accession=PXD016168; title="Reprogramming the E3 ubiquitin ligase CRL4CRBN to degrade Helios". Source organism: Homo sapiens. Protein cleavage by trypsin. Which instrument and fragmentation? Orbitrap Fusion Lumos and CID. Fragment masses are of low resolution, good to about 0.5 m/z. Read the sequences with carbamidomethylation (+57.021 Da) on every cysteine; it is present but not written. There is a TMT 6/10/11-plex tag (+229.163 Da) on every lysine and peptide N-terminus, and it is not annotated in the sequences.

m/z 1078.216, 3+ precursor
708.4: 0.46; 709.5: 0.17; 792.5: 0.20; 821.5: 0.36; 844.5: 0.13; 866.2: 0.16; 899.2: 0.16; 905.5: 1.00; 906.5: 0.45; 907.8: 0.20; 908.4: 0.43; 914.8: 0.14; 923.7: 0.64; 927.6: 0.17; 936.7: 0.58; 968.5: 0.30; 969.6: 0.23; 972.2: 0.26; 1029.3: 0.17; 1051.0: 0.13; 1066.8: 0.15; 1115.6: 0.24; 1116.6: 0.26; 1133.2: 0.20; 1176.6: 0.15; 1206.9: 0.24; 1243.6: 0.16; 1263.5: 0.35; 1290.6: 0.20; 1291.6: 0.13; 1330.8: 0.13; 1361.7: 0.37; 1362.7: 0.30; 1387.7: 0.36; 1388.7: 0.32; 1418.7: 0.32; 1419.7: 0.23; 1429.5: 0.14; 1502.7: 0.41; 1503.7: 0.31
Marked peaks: 708.4 = y4+ | 821.5 = y5+ +I | 968.5 = y6+ +F | 1115.6 = y7+ +F | 1243.6 = y8+ +Q | 1330.8 = y9+ +S | 1387.7 = y10+ +G | 899.2 = y14++ | 927.6 = y15++ +G | 792.5 = b6+ | 905.5 = b7+ +L | 923.7 = b17++ | 1133.2 = b21++ | 1206.9 = b22++ +F | 1263.5 = b23++ +I | 1429.5 = b26++ +CTA | 1176.6 = b10-H2O+ | 1290.6 = b11-H2O+ | 1418.7 = b13-H2O+ | 1051.0 = b20-NH3++ or b20-H2O++ | 709.5 = y4+ iso1 | 906.5 = b7+ iso1 | 969.6 = y6+ iso1 | 1388.7 = y10+ iso1 | 1419.7 = b13-H2O+ iso1
Peptide call: HTGPGILSMANAGPN(-17.03)TNGSQFFICTAK (40%) / HTGPGILSMAN(-17.03)AGPNTNGSQFFICTAK (15%) / HTGPGILSMANAGPNTN(-17.03)GSQFFICTAK (10%)
Same sequence; the site is what is uncertain.